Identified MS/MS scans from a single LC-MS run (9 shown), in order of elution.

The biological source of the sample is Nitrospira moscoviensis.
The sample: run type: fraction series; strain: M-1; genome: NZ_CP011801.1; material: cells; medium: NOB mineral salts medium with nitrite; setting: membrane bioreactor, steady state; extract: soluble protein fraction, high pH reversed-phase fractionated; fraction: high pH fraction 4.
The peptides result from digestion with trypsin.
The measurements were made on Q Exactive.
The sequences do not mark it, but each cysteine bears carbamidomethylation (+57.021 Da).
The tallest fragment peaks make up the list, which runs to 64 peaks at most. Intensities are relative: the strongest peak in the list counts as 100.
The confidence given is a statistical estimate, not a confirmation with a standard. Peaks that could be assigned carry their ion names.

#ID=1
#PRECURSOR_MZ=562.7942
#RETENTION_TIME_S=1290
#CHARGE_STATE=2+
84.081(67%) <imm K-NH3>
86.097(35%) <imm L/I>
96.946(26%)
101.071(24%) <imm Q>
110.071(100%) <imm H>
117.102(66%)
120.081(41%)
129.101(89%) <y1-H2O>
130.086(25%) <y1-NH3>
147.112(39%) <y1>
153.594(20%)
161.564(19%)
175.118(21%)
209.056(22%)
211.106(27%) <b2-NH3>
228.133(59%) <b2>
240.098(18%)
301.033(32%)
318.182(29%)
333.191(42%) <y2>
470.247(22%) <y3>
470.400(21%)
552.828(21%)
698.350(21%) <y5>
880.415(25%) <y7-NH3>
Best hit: VQQAIDHWK
Match confidence: confident, 99%

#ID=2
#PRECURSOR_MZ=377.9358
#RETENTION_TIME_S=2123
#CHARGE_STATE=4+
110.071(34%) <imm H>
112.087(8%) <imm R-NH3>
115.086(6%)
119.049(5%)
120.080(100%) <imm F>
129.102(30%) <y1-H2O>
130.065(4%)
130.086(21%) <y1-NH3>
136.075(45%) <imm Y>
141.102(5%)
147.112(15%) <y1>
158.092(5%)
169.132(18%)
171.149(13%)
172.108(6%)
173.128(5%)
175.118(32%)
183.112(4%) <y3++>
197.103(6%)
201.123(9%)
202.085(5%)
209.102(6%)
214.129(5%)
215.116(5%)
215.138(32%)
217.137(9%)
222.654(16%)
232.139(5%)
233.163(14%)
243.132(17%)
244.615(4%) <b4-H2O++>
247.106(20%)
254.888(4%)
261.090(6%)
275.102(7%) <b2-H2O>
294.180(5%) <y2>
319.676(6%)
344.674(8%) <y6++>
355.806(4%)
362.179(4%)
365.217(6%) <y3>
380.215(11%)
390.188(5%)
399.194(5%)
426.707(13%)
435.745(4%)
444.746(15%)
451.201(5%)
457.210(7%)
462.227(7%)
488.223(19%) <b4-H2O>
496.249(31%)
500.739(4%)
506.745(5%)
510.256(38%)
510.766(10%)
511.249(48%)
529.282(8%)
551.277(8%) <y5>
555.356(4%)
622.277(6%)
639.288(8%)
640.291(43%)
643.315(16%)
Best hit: EYGRFPAHADAFK
Match confidence: probable, 90%

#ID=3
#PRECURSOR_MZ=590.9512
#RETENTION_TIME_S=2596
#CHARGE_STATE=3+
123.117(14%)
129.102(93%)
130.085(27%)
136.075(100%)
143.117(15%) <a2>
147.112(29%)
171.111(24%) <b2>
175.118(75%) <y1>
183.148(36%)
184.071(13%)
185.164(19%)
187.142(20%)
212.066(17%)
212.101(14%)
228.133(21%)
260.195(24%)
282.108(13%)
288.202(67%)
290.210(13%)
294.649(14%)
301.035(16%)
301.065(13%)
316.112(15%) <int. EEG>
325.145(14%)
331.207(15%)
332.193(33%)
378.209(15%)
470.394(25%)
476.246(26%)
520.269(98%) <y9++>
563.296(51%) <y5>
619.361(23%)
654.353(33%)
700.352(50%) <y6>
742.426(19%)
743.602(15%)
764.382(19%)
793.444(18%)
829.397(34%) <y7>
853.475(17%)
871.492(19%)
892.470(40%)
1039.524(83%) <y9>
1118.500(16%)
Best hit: LGM[+15.9949]EEGVPIEHGMVTR
Match confidence: probable, 90%

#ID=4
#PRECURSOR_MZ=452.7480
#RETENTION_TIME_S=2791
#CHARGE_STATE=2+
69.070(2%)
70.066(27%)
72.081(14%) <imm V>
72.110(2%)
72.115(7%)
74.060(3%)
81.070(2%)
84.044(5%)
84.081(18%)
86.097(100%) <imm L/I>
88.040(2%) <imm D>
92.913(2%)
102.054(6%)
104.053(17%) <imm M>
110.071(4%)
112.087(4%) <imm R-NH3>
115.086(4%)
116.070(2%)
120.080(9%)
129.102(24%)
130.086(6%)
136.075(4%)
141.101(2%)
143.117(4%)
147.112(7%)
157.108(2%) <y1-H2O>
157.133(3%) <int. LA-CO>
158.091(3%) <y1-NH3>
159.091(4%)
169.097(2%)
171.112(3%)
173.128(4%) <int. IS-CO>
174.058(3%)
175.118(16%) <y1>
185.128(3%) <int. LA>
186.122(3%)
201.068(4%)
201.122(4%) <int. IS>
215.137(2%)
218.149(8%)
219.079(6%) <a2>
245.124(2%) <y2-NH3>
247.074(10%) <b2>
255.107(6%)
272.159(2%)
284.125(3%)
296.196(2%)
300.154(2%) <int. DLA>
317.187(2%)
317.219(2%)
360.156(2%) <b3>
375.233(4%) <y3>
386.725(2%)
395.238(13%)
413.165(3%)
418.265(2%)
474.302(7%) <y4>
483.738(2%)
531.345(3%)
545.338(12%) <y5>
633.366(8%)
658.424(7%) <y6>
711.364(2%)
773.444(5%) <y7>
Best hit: MDLAVISR
Match confidence: confident, 99%
Further peaks fit a co-eluting peptide: LGKPADEILTVAK, charge 3, m/z 452.27; its peaks: y1 147.112, b2 171.112, y2 218.149, y3 317.219, y4 418.265, y5 531.345, b7 711.364

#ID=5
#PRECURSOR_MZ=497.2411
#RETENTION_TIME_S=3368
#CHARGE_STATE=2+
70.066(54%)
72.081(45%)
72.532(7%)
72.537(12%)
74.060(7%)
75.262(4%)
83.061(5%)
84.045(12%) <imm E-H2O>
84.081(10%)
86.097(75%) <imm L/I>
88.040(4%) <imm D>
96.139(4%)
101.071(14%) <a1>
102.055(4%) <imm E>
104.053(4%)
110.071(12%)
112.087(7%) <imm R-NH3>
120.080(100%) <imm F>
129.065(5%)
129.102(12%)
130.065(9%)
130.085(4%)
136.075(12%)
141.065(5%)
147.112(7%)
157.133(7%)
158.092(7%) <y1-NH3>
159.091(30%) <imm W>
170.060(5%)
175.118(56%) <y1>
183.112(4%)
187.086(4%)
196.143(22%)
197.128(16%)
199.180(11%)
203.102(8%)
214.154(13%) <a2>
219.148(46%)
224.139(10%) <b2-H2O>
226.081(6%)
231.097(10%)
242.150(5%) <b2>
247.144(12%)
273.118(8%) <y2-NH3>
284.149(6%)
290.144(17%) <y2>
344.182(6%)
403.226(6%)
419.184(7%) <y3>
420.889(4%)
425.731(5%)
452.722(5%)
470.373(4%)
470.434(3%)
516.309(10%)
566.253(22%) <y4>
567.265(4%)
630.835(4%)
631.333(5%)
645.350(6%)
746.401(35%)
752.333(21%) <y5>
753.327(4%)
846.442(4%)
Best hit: QLWFEDR
Match confidence: confident, 99%
Further peaks fit a co-eluting peptide: FVTELLDR, charge 2, m/z 496.77; its peaks: b2 247.144, y3 403.226, y4 516.309, y5 645.350, y6 746.401

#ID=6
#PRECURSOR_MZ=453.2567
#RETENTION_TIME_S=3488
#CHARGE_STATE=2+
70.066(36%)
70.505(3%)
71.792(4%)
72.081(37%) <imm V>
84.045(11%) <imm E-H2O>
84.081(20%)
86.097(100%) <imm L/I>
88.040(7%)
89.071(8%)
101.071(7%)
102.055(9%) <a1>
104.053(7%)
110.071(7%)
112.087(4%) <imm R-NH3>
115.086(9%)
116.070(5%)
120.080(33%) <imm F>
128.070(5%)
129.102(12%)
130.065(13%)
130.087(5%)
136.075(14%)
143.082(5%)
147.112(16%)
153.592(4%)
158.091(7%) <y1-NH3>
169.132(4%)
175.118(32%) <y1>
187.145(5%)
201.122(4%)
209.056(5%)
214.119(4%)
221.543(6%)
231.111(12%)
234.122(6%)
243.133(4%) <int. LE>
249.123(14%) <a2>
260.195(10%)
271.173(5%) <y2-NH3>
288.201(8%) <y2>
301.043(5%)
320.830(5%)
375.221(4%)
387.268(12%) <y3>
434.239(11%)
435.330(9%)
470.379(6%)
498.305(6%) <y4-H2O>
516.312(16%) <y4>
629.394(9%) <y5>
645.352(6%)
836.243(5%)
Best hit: EFLEVLR
Match confidence: confident, 99%

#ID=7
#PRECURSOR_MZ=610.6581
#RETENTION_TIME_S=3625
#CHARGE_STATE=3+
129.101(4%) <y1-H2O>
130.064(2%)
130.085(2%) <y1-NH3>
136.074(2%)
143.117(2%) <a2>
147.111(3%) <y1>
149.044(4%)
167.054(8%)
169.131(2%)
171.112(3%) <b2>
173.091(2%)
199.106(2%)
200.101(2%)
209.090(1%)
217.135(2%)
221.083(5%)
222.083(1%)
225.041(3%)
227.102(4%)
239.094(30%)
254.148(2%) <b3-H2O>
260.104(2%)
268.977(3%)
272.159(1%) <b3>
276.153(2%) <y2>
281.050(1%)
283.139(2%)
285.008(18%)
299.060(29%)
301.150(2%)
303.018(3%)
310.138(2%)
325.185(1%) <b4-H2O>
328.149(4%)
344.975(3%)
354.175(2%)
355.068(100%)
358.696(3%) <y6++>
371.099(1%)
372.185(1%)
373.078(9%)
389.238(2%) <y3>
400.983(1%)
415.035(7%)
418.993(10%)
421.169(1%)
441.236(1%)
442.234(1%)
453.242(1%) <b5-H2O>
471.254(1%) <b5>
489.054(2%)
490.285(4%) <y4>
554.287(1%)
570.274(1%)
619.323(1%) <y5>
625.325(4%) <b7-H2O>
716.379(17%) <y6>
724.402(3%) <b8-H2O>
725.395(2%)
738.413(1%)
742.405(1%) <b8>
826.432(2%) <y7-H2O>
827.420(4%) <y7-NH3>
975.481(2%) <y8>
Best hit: VATAQATVLMQPETLEK
Match confidence: confident, 99%

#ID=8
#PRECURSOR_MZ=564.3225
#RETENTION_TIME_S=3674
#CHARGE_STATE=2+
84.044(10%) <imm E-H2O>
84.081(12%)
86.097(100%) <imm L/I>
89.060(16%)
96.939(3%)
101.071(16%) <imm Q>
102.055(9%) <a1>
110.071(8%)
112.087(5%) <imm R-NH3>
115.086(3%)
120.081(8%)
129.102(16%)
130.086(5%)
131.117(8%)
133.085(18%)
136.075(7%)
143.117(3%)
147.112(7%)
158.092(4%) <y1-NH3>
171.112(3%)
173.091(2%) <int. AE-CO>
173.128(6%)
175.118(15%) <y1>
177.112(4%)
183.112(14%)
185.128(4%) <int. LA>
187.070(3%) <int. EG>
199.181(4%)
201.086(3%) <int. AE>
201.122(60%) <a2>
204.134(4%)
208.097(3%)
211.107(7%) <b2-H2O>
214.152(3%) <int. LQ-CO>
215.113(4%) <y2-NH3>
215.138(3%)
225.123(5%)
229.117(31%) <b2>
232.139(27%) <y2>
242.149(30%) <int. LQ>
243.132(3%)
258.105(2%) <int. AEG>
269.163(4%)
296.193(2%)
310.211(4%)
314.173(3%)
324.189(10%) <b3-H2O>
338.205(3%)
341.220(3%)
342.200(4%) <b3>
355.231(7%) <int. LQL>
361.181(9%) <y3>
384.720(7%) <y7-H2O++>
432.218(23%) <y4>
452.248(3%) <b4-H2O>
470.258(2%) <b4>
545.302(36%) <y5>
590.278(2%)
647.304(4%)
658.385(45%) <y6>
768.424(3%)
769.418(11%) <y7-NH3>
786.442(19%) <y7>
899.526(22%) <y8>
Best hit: EVLQLLAEGR
Match confidence: confident, 99%

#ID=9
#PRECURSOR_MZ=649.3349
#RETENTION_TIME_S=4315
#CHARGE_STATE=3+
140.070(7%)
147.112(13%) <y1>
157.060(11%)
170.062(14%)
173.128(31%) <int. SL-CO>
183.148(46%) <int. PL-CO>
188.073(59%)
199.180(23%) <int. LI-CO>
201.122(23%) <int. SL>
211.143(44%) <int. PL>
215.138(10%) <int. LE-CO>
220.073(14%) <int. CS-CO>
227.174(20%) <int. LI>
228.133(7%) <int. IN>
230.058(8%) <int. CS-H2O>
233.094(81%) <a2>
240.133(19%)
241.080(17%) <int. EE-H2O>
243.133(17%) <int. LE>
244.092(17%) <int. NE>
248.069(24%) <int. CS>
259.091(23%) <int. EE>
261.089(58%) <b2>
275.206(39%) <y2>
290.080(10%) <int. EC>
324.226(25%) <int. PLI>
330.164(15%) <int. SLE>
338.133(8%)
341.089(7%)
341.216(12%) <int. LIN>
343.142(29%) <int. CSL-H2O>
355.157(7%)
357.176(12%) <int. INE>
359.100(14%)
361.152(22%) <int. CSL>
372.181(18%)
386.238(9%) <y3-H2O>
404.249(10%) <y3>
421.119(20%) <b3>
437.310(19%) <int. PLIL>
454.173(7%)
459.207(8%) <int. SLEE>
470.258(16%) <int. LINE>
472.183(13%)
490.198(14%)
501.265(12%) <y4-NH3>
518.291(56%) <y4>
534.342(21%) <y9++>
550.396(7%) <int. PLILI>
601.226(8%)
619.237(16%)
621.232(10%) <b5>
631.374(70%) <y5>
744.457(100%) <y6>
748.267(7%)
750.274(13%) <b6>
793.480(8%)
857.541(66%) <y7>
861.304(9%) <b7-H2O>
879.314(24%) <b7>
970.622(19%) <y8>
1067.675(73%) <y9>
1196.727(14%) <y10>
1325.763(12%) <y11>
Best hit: MECSLEEPLILINEKK
Match confidence: confident, 99%